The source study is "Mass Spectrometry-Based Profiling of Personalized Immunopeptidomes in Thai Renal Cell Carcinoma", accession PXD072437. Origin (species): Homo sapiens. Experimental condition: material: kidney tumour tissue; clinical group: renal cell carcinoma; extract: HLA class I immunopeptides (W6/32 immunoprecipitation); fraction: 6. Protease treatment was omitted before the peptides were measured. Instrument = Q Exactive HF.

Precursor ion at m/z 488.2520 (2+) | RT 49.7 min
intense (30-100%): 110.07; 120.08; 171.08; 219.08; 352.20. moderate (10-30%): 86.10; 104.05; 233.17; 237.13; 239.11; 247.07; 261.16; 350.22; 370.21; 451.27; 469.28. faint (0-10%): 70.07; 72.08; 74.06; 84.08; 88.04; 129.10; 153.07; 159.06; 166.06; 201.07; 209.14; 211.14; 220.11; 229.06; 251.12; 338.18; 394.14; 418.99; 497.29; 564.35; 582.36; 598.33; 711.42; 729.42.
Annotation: y_3 +HTI 370.21 | y_4 +V 469.28 | y_5 +I 582.36 | y_6 +F 729.42 | b_2 +DM 247.07 | b_3 +F 394.14 | y_3-18 352.20 | y_4-18 451.27 | y_5-18 564.35 | y_6-18 711.42 | b_2-18 229.06 | a_1 88.04 | a_2 219.08 | int. VH-28 209.14 | int. VH 237.13 | int. HT 239.11 | int. FI 261.16 | int. VHT 338.18 | int. IVH 350.22 | int. FIVH 497.29 | imm V 72.08 | imm T 74.06 | imm L/I 86.10 | imm M 104.05 | imm H 110.07 | imm F 120.08
Interpretation: DMFIVHTI
Confidence: very strong, 98%
Could also be: n/a
Modifications: none
Molecular formula: C45H70N10O12S
Mass error: -0.1 ppm
Explained intensity: 74%
Backbone bonds with an ion: 4 of 7
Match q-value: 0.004
Species: Homo sapiens